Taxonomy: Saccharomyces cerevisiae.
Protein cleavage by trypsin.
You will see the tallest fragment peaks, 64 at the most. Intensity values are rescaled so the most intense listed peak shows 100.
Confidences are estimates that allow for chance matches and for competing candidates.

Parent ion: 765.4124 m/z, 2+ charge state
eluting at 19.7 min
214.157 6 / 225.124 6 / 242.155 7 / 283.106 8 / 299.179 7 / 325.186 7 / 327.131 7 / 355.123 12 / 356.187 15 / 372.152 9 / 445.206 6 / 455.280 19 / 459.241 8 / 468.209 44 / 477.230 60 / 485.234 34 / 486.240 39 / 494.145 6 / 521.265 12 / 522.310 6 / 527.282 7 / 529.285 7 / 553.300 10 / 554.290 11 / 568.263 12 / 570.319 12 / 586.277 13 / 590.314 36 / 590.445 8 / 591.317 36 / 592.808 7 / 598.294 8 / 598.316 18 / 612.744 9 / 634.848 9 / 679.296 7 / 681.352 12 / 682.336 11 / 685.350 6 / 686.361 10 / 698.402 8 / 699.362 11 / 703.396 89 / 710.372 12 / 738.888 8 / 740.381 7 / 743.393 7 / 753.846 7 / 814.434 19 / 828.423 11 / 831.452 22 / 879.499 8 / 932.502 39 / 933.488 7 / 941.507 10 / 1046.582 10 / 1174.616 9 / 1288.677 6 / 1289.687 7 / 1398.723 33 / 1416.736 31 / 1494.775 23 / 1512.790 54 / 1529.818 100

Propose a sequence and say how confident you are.
1) IQNELTQLINDTK, 99%

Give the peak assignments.
1529.818 precursor
703.396 y6
477.230 y4
468.209 b4-17
932.502 y8
590.314 y5
485.234 b4
1398.723 y12-18
1416.736 y12
831.452 y7
814.434 y7-17
598.316 b5
356.187 b3
570.319 a5
681.352 b6-18
682.336 b6-17
699.362 b6
686.361 y6-17
1174.616 y10
372.152 internal-QNE
242.155 b2
1289.687 y11 13C
214.157 a2
1288.677 y11
225.124 b2-17

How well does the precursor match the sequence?
Theoretical m/z = 765.4121, thus error = +0.4 ppm.

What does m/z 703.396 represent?
m/z 703.396 is assigned as y6, that is, the last 6 residues (LINDTK), charge 1+.

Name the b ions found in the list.
b2, b3, b4, b5 and b6.